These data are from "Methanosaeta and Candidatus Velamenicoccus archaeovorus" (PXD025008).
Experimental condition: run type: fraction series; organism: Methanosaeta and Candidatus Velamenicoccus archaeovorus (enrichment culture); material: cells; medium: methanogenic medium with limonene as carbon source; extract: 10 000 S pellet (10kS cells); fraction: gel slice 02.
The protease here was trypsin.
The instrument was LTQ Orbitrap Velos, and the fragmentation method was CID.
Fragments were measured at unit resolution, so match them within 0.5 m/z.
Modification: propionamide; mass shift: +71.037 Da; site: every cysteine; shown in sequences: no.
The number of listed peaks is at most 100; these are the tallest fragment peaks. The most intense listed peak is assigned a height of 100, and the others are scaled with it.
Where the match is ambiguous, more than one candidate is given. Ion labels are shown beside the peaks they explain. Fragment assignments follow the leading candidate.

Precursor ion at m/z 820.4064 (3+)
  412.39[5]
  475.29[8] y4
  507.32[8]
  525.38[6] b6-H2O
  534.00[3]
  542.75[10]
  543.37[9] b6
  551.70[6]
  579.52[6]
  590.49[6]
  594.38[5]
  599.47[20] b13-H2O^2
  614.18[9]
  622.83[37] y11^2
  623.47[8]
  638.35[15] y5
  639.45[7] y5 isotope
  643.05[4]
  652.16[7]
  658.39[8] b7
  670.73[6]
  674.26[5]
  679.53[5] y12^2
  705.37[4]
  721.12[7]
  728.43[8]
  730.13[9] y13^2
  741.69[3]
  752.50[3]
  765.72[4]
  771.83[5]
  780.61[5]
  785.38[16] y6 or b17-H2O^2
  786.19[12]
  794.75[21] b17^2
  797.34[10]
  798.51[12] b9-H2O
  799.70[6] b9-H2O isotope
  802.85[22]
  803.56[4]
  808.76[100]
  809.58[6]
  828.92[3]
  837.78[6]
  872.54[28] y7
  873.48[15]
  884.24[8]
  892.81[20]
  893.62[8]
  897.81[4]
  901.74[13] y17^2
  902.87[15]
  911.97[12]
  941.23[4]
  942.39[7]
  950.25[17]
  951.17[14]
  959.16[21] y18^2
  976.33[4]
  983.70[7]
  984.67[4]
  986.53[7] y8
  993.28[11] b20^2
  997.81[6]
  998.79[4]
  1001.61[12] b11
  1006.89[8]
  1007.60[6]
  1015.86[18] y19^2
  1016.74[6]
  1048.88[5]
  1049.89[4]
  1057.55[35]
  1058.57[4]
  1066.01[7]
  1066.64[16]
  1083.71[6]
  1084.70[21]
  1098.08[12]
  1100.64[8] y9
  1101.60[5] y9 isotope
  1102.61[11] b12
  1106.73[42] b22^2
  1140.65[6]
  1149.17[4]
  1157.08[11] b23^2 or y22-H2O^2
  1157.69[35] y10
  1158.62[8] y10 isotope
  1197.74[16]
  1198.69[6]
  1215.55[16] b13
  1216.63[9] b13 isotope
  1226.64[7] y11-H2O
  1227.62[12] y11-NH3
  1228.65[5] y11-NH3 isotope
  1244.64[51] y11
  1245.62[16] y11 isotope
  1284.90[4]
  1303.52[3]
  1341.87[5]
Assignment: AGTVTLDGTGQTISGNNSFYNLTK, 99%
Calculated mass: 2458.1976 Da
Share of listed intensity explained: 46%
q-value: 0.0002